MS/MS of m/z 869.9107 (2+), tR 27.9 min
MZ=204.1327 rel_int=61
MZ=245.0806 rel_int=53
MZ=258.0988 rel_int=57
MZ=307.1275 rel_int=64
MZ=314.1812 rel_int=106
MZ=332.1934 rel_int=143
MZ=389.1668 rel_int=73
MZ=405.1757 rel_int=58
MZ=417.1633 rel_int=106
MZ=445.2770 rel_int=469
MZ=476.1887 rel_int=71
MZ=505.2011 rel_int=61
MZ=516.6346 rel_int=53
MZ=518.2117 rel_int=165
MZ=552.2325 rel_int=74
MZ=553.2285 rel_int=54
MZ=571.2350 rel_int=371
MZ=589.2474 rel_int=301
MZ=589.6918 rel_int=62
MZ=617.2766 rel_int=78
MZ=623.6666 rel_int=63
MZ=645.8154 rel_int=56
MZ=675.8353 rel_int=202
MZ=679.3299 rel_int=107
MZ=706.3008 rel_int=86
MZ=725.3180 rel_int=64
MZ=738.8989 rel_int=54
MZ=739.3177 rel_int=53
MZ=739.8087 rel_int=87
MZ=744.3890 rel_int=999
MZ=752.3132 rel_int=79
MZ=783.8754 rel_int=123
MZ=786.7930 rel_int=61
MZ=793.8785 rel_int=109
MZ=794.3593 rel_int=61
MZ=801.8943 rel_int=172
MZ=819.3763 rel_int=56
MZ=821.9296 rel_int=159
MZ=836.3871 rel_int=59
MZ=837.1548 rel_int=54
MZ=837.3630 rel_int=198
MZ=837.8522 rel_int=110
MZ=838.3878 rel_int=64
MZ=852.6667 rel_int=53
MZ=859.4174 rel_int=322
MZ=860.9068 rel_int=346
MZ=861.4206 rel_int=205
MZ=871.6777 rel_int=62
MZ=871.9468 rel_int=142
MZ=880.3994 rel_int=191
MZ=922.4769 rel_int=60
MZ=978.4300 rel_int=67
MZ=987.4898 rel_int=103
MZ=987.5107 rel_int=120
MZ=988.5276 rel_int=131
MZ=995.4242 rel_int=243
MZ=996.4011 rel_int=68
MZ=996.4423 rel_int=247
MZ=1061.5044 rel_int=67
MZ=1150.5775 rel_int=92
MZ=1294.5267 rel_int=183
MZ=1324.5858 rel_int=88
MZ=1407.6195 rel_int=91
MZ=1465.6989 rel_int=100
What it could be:
1. TATDEAYKDPSN[Deamidated]LQGK (0.99)
Modifications: deamidation on N12
Chemical formula: C73H115N19O30
Calculated monoisotopic mass: 1737.8057 Da
Error: +0.6 ppm
Explained intensity: 58%
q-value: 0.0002
Neutral mass: 1737.807 Da
Order not fixed by the main ion series: P10-N12, G15-K16
Ions assigned:
MZ=204.1327 rel_int=61 annotation=y2
MZ=245.0806 rel_int=53 annotation=?
MZ=258.0988 rel_int=57 annotation=?
MZ=307.1275 rel_int=64 annotation=?
MZ=314.1812 rel_int=106 annotation=y3-H2O
MZ=332.1934 rel_int=143 annotation=y3
MZ=389.1668 rel_int=73 annotation=b4
MZ=405.1757 rel_int=58 annotation=?
MZ=417.1633 rel_int=106 annotation=int(ATDE)
MZ=445.2770 rel_int=469 annotation=y4
MZ=476.1887 rel_int=71 annotation=?
MZ=505.2011 rel_int=61 annotation=?
MZ=516.6346 rel_int=53 annotation=?
MZ=518.2117 rel_int=165 annotation=b5
MZ=552.2325 rel_int=74 annotation=?
MZ=553.2285 rel_int=54 annotation=?
MZ=571.2350 rel_int=371 annotation=b6-H2O
MZ=589.2474 rel_int=301 annotation=b6
MZ=589.6918 rel_int=62 annotation=?
MZ=617.2766 rel_int=78 annotation=?
MZ=623.6666 rel_int=63 annotation=?
MZ=645.8154 rel_int=56 annotation=?
MZ=675.8353 rel_int=202 annotation=y12++
MZ=679.3299 rel_int=107 annotation=?
MZ=706.3008 rel_int=86 annotation=?
MZ=725.3180 rel_int=64 annotation=?
MZ=738.8989 rel_int=54 annotation=?
MZ=739.3177 rel_int=53 annotation=?
MZ=739.8087 rel_int=87 annotation=?
MZ=744.3890 rel_int=999 annotation=y7
MZ=752.3132 rel_int=79 annotation=b7
MZ=783.8754 rel_int=123 annotation=y14++
MZ=786.7930 rel_int=61 annotation=?
MZ=793.8785 rel_int=109 annotation=?
MZ=794.3593 rel_int=61 annotation=?
MZ=801.8943 rel_int=172 annotation=?
MZ=819.3763 rel_int=56 annotation=y15++
MZ=821.9296 rel_int=159 annotation=?
MZ=836.3871 rel_int=59 annotation=?
MZ=837.1548 rel_int=54 annotation=?
MZ=837.3630 rel_int=198 annotation=?
MZ=837.8522 rel_int=110 annotation=?
MZ=838.3878 rel_int=64 annotation=?
MZ=852.6667 rel_int=53 annotation=?
MZ=859.4174 rel_int=322 annotation=y8
MZ=860.9068 rel_int=346 annotation=parent-H2O++
MZ=861.4206 rel_int=205 annotation=?
MZ=871.6777 rel_int=62 annotation=?
MZ=871.9468 rel_int=142 annotation=?
MZ=880.3994 rel_int=191 annotation=b8
MZ=922.4769 rel_int=60 annotation=?
MZ=978.4300 rel_int=67 annotation=?
MZ=987.4898 rel_int=103 annotation=?
MZ=987.5107 rel_int=120 annotation=y9
MZ=988.5276 rel_int=131 annotation=?
MZ=995.4242 rel_int=243 annotation=b9
MZ=996.4011 rel_int=68 annotation=?
MZ=996.4423 rel_int=247 annotation=?
MZ=1061.5044 rel_int=67 annotation=?
MZ=1150.5775 rel_int=92 annotation=y10
MZ=1294.5267 rel_int=183 annotation=b12
MZ=1324.5858 rel_int=88 annotation=?
MZ=1407.6195 rel_int=91 annotation=b13
MZ=1465.6989 rel_int=100 annotation=y13

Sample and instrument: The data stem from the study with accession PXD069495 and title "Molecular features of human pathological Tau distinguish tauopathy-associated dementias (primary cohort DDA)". The sample analysed here came from Homo sapiens. Sample conditions: material: cerebral cortex; clinical group: Alzheimer disease; extract: sarkosyl-insoluble fraction. Proteolytic enzyme: trypsin. Instrument | timsTOF Pro.